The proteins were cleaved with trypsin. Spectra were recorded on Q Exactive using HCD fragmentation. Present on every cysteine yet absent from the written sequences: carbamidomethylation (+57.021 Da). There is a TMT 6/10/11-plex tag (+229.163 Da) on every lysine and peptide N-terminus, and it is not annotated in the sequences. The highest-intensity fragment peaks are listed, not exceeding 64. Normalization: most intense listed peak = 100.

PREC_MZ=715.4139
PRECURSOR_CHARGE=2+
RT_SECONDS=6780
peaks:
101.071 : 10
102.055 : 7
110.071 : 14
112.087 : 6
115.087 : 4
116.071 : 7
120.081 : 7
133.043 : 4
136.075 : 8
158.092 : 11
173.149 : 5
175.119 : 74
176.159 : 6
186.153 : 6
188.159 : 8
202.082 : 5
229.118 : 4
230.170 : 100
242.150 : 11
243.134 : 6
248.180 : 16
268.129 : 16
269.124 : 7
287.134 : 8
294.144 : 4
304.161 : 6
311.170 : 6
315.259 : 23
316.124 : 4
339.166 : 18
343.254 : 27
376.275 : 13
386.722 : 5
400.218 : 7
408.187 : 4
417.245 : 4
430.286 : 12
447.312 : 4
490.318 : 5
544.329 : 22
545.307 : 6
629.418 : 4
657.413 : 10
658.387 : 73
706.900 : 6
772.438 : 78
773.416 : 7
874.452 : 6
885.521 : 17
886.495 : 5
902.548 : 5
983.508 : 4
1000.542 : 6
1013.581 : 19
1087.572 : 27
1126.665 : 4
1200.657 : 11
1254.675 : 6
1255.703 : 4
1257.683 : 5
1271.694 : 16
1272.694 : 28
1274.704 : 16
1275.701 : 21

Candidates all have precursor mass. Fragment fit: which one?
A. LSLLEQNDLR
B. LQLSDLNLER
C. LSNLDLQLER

Choice C (LSNLDLQLER).

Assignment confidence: very high, 99%
Peak annotations:
230.17  whole tag
772.44  b5
175.12  y1
658.39  y5
343.25  b1
1087.57  y9
315.26  a1
544.33  b3
1013.58  b7
885.52  b6
430.29  b2
158.09  y1-17
242.15  int(LQ)
657.41  b4
101.07  Imm-Q
287.13  y2-17
400.22  y3-17
773.42  y6
102.06  Imm-E
706.90  prec-17^2
112.09  Imm-R-17
304.16  y2
243.13  int(LE)
1000.54  y8
545.31  y4
202.08  int(SN)
886.50  y7
1126.67  b8
229.12  int(LD)
629.42  a4
1255.70  b9
417.25  y3
983.51  y8-17